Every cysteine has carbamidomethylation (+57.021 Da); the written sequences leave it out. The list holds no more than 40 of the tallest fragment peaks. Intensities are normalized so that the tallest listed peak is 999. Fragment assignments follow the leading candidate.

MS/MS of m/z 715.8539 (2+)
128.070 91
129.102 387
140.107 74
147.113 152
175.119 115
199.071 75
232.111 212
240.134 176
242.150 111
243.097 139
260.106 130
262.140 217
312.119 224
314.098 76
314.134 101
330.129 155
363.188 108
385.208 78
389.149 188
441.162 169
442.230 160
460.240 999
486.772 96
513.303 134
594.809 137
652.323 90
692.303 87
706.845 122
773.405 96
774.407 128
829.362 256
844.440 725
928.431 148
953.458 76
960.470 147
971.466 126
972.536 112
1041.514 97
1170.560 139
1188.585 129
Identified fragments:
y1 +K: 147.113
y2 +D: 262.140
y3 +T: 363.188
y4 +P: 460.240
y8: 844.440
b9: 971.466
y1-H2O: 129.102
y4-H2O: 442.230
b9-H2O: 953.458
p-H2O++: 706.845
internal PTD: 314.134
internal PSSI: 385.208
Candidates, best first:
1. ADSEK[+56.0262]PSSIPTDK (40%)
2. other (60%)

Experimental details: Species listed for the study: Escherichia coli and Homo sapiens. The proteins had been digested by trypsin. Instrument and fragmentation method: Orbitrap Eclipse, HCD.